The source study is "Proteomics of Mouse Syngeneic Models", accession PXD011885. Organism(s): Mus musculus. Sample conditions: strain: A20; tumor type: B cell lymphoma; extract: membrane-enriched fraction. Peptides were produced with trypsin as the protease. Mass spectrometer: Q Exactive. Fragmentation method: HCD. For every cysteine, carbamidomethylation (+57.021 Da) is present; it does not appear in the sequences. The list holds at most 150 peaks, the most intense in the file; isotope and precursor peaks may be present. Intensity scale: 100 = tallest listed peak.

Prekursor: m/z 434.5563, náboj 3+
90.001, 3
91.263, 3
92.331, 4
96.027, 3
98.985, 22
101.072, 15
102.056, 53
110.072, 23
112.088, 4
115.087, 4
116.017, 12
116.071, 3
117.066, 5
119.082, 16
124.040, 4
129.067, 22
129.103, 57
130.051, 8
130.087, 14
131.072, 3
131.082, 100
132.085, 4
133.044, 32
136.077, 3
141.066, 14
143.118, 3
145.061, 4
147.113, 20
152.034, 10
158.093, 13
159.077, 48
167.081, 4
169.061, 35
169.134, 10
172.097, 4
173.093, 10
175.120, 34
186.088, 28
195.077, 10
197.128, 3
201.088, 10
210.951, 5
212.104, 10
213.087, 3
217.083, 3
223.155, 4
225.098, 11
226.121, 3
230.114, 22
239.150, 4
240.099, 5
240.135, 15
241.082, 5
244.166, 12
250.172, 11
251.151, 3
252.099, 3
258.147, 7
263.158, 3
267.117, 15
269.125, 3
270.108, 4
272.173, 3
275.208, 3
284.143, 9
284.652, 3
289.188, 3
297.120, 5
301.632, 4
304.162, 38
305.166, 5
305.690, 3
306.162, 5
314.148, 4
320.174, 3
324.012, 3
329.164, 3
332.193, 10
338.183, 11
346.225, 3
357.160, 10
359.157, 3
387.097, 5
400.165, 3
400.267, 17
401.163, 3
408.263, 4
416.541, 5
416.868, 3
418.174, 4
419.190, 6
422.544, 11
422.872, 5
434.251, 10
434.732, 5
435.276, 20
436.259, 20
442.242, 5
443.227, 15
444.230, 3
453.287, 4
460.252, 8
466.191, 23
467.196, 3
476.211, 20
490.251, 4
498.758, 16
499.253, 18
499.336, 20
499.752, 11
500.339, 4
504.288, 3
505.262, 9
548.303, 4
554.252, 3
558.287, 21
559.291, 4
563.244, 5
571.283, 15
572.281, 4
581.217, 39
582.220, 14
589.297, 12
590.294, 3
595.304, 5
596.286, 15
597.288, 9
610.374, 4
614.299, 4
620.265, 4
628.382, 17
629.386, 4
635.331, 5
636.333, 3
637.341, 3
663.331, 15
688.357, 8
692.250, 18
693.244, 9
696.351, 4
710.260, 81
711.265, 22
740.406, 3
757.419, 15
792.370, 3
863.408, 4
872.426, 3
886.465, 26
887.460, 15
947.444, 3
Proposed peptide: EKPVCVEQGQK 99%
Calculated monoisotopic mass: 1300.6445 Da
Error: +1.9 ppm
Bonds covered: 6 of 10
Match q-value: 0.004
Protein: Rho-related GTP-binding protein RhoQ (Rhoq, Q8R527)
Observed mass: 1300.647 Da
Order not shown by the fragments: E1-K2, P3-C5, G9-Q10
Fragment assignments:
101.072  imm(Q)
102.056  a1
129.103  y1-H2O
130.087  y1-NH3
133.044  imm(C(cam))
147.113  y1
240.135  b2-H2O
258.147  b2
332.193  y3
436.259  b4-H2O
442.242  y4-H2O
443.227  y4-NH3
444.230  y4-NH3 13C
460.252  y4
571.283  y5-H2O
572.281  y5-H2O 13C
589.297  y5
596.286  b5-H2O
597.288  b5-H2O 13C
614.299  b5
688.357  y6